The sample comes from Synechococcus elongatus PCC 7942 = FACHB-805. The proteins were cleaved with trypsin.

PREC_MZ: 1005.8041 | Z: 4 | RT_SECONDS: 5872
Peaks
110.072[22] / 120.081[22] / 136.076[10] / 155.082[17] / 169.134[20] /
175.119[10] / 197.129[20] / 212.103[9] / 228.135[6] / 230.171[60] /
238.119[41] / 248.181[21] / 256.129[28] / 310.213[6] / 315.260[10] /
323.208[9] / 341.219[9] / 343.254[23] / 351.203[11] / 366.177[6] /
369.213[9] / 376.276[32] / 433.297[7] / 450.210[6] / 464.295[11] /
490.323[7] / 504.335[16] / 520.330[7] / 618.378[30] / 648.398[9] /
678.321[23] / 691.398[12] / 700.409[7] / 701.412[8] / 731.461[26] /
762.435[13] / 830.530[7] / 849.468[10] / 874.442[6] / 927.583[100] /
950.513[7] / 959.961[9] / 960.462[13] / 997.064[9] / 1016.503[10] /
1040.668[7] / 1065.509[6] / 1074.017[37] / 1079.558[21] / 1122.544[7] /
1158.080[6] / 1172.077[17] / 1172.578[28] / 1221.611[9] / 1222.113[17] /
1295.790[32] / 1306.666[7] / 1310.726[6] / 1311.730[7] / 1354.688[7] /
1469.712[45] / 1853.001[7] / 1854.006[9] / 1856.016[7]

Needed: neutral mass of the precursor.
Applying (m/z − 1.00728) × 4 yields 4019.187 Da.

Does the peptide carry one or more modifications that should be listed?
Yes. Reportable: a TMT 6/10/11-plex tag on the N-terminus and a TMT 6/10/11-plex tag on K34.

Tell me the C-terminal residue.
Lysine, i.e. K.

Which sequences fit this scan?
{"(+229.16)-IFSNASTEFGADPNTHIDPVVLGLPGTLPVLNQK(+229.16)": "very high"}

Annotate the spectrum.
y1 376.276; y2 504.335; y3 618.378; y4 731.461; y5 830.530; y6 927.583; y6^2+ 464.295; y7 1040.668; y10 1295.790; y10^2+ 648.398; b1 343.254; b2 490.323; b4 691.398; b5 762.435; b6 849.468; b7 950.513; b8 1079.558; b11 1354.688; b12 1469.712; b16^2+ 959.961; b17^2+ 1016.503; b18^2+ 1074.017; b19^2+ 1122.544; b20^2+ 1172.077; b21^2+ 1221.611; b23^2+ 1306.666; b18-17^2+ 1065.509; a1 315.260; PG internal 155.082; PV-28 internal 169.134; PV internal 197.129; PN internal 212.103; LN internal 228.135; PGT-18 internal 238.119; PGT internal 256.129; LPV internal 310.213; HID internal 366.177; LPGT internal 369.213; PNTH internal 450.210; PNTHID internal 678.321; immonium H 110.072; immonium F 120.081; tag ion 230.171; b16^2+ 13C 960.462; b20^2+ 13C 1172.578; b21^2+ 13C 1222.113

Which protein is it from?
Aspartyl/glutamyl-tRNA(Asn/Gln) amidotransferase subunit B (gatB, Q31S19), residues 29 to 62 (not unique: other genes encoding it, 1).